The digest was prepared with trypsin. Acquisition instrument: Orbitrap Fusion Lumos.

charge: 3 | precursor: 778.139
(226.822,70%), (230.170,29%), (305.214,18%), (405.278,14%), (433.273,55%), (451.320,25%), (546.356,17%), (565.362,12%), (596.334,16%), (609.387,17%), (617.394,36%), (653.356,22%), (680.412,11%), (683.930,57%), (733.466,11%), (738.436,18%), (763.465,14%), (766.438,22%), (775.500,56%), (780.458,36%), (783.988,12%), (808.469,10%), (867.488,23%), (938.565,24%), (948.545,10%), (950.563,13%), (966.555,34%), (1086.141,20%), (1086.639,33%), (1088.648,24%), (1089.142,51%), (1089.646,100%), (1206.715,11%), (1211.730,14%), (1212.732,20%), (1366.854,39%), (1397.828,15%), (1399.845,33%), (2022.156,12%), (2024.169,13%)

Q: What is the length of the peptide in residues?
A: It contains 13 residues.

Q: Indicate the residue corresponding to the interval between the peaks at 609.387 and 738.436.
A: Difference 129.049, in line with glutamate (E) (residue mass 129.043).

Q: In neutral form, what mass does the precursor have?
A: First m/z − 1.00728, then × 3: 2331.395 Da.

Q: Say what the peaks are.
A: 451.320 [y1 +K(+304.21)] | 609.387 [y3 +GT] | 738.436 [y4 +E] | 1366.854 [y7 +PVK(+304.21)] | 683.930 [y7++] | 733.466 [y8++ +V] | 783.988 [y9++ +T] | 950.563 [y12++ +YGI] | 433.273 [b1 +(+304.21)-Q] | 596.334 [b2 +Y] | 653.356 [b3 +G] | 766.438 [b4 +I] | 867.488 [b5 +T] | 966.555 [b6 +V] | 948.545 [b6-H2O] | 405.278 [a1] | 305.214 [cleaved tag]

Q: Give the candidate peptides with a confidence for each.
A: (+304.21)-QYGITVPVK(+304.21)EGTK(+304.21), 0.99
Further peaks fit a co-eluting peptide: (+304.21)-QLAYPINK(+304.21)/2 at m/z 777.98, with 546.356 [b2] | 565.362 [y2] | 617.394 [b3] | 775.500 [y4] | 780.458 [b4] | 938.565 [y5]